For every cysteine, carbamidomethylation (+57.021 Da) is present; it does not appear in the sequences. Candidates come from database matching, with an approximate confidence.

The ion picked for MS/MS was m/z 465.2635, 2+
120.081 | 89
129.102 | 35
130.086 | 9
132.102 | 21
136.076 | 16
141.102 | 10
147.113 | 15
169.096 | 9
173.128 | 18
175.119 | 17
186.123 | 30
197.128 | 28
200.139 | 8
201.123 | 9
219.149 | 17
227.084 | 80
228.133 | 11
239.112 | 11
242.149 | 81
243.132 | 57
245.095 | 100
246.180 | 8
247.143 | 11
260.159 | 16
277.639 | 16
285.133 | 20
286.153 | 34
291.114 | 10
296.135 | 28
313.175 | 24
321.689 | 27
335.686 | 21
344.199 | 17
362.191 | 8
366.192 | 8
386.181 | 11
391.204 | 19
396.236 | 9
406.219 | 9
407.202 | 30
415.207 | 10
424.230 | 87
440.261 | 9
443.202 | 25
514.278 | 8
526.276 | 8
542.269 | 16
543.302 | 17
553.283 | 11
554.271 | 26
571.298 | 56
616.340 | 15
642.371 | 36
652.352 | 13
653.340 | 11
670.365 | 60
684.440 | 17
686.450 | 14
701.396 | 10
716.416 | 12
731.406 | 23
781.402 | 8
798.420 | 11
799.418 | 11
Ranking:
* KGTHFVQL, 98%
Modified residues: none | Calculated mass: 928.5131 Da | Intensity explained: 61% | Bond coverage: 5 of 7 | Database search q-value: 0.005 | Source protein: Methylcrotonoyl-CoA carboxylase beta chain, mitochondrial (MCCC2, Q9HCC0) | Residues: 383-390 | Neutral mass: 928.512 Da | Order not shown by the fragments: K1-G2, T3-H4
Peak labels: [(132.102, "y1"), (260.159, "y2"), (186.123, "b2"), (424.230, "b4"), (571.298, "b5"), (286.153, "b5 2+"), (670.365, "b6"), (335.686, "b6 2+"), (798.420, "b7"), (242.149, "y2-H2O"), (243.132, "y2-NH3"), (169.096, "b2-NH3"), (406.219, "b4-H2O"), (407.202, "b4-NH3"), (553.283, "b5-H2O"), (554.271, "b5-NH3"), (277.639, "b5-NH3 2+"), (652.352, "b6-H2O"), (653.340, "b6-NH3"), (781.402, "b7-NH3"), (391.204, "b7-NH3 2+"), (396.236, "a4"), (543.302, "a5"), (642.371, "a6"), (200.139, "VQ-CO internal"), (219.149, "FV-CO internal"), (228.133, "VQ internal"), (239.112, "TH internal"), (247.143, "FV internal"), (285.133, "HF internal"), (296.135, "GTH internal"), (386.181, "THF internal"), (443.202, "GTHF internal"), (120.081, "immonium F"), (799.418, "b7 13C")]

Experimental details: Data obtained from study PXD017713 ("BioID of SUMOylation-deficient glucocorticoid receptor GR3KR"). This sample is of Homo sapiens origin. Sample conditions: strain: Flp-In 293 T-REx; material: cells; genotype: BirA*-GR3KR SUMOylation-deficient glucocorticoid receptor (K277,293,703R), tetracycline-inducible; treatment: dexamethasone; time: 6 h; extract: Strep-Tactin biotin pull-down. Proteolysis: trypsin. Run on LTQ Orbitrap Elite, fragmented with HCD.